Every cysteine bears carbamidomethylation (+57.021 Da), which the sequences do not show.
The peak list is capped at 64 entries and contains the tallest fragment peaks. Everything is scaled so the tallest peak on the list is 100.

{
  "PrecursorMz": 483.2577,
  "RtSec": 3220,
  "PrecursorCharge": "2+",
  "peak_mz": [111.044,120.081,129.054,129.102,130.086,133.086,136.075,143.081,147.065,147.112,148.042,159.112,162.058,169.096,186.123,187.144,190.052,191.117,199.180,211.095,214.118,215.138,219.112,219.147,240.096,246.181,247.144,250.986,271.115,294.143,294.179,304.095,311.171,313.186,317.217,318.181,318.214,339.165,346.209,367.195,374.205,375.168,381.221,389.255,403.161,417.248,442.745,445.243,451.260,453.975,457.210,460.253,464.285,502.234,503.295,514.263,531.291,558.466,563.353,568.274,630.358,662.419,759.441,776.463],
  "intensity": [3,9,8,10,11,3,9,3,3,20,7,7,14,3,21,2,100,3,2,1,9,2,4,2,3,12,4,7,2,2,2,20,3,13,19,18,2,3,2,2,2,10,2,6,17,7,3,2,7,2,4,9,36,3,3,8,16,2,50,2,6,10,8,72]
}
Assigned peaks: 147.112 y1 +K; 246.181 y2 +V; 317.217 y3 +A; 464.285 y4 +F; 563.353 y5 +V; 662.419 y6 +V; 776.463 y7 +N; 190.052 b1 +(ac)-M(ox); 304.095 b2 +N; 403.161 b3 +V; 502.234 b4 +V; 129.102 y1-H2O; 130.086 y1-NH3; 759.441 y7-NH3; 240.096 b2-CH4SO; 339.165 b3-CH4SO; 162.058 a1; 375.168 a3; 451.260 p-CH4SO^2+; 186.123 int(NV-CO); 191.117 int(FA-CO); 214.118 int(NV); 219.112 int(FA); 219.147 int(VF-CO); 247.144 int(VF); 313.186 int(NVV); 318.181 int(VFA); 346.209 int(VVF); 417.248 int(VVFA); 460.253 int(NVVF); 120.081 imm(F)
ID: (ac)-M(ox)NVVFAVK
P(correct): 99%
Modifications: acetylation on the N-terminus and oxidation on M1
Chemical formula: C44H72N10O12S
Theoretical neutral mass: 964.5052 Da
Mass error: -4.5 ppm
Protein match: Vacuolar protein sorting-associated protein 45 (VPS45, Q9NRW7)
Position in protein: 1-8
Taxon: Homo sapiens
Precursor neutral mass: 964.501 Da
Order taken from the database: none

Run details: This sample is of Homo sapiens origin. Digestion enzyme: trypsin. Frag. method: HCD.